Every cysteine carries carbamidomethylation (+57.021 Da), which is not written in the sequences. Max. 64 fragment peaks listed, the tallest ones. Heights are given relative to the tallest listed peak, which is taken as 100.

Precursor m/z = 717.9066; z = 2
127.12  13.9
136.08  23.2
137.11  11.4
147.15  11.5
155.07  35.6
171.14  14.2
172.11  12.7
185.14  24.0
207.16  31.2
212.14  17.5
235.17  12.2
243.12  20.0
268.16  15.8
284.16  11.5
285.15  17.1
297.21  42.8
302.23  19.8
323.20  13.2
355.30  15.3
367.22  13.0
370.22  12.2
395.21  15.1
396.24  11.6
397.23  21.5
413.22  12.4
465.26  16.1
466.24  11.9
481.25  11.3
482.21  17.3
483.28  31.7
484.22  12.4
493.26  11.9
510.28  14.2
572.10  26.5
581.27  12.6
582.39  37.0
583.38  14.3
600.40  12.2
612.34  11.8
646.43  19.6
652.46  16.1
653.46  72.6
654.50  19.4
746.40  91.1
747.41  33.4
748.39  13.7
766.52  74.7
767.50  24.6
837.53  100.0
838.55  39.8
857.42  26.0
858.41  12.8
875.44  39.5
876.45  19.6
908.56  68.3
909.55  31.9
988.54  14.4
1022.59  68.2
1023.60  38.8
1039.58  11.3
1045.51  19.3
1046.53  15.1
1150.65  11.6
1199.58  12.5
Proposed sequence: LGNQNAALAVQAVR(+10.01)
Posterior probability: 0.99
Mods: a heavy SILAC label on R14 | Elemental formula: C54[13C]6H105N17[15N]4O19 | Calculated monoisotopic mass: 1433.7978 Da | Mass error: +0.6 ppm | Protein match: Arf-GAP with GTPase, ANK repeat and PH domain-containing protein 3 (AGAP3, Q96P47) | Protein positions: 620-633 | Organism: Homo sapiens
Fragment ions: b2 = 171.14; y1 = 185.14; b3-NH3 = 268.16; y2 = 284.16; b3 = 285.15; y3 = 355.30; b4-H2O = 395.21; b4 = 413.22; y4-H2O = 465.26; y4 = 483.28; y4 iso1 = 484.22; b5-NH3 = 510.28; b6-NH3 = 581.27; y5 = 582.39; y5 iso1 = 583.38; y6 = 653.46; y6 iso1 = 654.50; y7 = 766.52; y7 iso1 = 767.50; y8 = 837.53; y8 iso1 = 838.55; y9 = 908.56; y9 iso1 = 909.55; y10 = 1022.59; y10 iso1 = 1023.60; y11 = 1150.65

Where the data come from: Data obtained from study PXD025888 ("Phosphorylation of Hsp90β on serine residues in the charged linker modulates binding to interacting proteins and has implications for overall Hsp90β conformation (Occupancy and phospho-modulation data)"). Biological source: Homo sapiens. These spectra were measured on Orbitrap Fusion. Fragment tolerance: 0.5 m/z.